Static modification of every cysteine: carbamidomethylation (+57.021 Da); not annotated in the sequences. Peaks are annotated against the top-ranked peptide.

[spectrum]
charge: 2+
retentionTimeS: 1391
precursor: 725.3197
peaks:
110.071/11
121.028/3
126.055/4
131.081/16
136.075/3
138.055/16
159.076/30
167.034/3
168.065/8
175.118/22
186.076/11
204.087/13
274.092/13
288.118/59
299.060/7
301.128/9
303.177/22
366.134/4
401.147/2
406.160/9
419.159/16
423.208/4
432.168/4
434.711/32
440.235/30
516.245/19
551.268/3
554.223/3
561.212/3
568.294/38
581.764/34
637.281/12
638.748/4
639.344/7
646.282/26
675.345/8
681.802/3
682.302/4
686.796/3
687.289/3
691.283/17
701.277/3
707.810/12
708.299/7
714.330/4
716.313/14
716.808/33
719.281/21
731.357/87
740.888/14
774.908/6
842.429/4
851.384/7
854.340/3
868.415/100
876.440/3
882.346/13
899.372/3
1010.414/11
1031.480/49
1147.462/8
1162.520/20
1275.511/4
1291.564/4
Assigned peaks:
immonium H	110.07
a2	131.08
immonium Y	136.08
b2	159.08
y1	175.12
b3	288.12
int(YH)	301.13
y2	303.18
b4-H2O	401.15
b4	419.16
y3-NH3	423.21
int(MYH)	432.17
y6++	434.71
y3	440.24
y7++	516.25
y4-NH3	551.27
int(EMYH)	561.21
y4	568.29
y8++	581.76
y9-H2O++	637.28
y9++	646.28
y10++	681.80
y10++ iso1	682.30
a6	691.28
b6-H2O	701.28
y5-NH3	714.33
precursor-H2O++	716.31
precursor-NH3++	716.81
b6	719.28
y5	731.36
y6-NH3	851.38
y6	868.42
b7	882.35
y7	1031.48
b9	1147.46
y8	1162.52
b10	1275.51
y9	1291.56
First choice: SAEMYHYQHQR (prob. 0.99)
Explained intensity: 81%
Residues whose order the peaks leave open: none

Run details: The material is from Homo sapiens. Method used for fragmentation: HCD.